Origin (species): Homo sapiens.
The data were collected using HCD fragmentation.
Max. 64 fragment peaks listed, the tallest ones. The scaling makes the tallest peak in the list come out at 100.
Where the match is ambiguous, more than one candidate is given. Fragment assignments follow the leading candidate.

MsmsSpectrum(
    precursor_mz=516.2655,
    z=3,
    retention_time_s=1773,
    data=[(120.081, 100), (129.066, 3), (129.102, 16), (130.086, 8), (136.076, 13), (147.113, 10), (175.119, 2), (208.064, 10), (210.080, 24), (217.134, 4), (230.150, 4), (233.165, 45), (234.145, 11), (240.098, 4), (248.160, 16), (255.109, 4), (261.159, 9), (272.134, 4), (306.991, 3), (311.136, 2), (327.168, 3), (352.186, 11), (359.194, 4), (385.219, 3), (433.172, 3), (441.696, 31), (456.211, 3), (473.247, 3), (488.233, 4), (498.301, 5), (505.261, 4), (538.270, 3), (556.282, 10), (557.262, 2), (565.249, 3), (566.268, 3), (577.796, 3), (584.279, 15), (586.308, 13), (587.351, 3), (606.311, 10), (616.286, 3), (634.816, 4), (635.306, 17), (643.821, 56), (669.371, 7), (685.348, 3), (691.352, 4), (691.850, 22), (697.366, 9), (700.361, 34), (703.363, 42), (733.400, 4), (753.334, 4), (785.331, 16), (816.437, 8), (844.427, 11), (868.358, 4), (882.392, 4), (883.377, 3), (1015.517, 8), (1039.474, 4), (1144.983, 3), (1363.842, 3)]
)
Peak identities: [(147.113, "y1 +K"), (248.160, "y2 +T"), (505.261, "y4 +QE"), (606.311, "y5 +T"), (703.363, "y6 +P"), (352.186, "y6^2+"), (1015.517, "y9 +PSQ"), (586.308, "y10^2+ +R"), (643.821, "y11^2+ +D"), (700.361, "y12^2+ +L"), (261.159, "b2 +FL"), (844.427, "b7"), (129.102, "y1-H2O"), (130.086, "y1-NH3"), (230.150, "y2-H2O"), (359.194, "y3-H2O"), (488.233, "y4-NH3"), (685.348, "y6-H2O"), (577.796, "y10-NH3^2+"), (634.816, "y11-H2O^2+"), (635.306, "y11-NH3^2+"), (691.352, "y12-H2O^2+"), (233.165, "a2"), (816.437, "a7"), (272.134, "int(DR)"), (327.168, "int(QPT)"), (385.219, "int(LDR)"), (456.211, "int(PTQE)"), (120.081, "immonium F")]
Match: FLDRPSQPTQETK
Est. probability: 99%
Modified residues: none; Precursor error: -2.6 ppm; Explained intensity: 65%; Cleavages seen: 9 of 12; Source protein: Thioredoxin-interacting protein (TXNIP, Q9H3M7); Protein's organism: Homo sapiens; Measured neutral mass: 1545.775 Da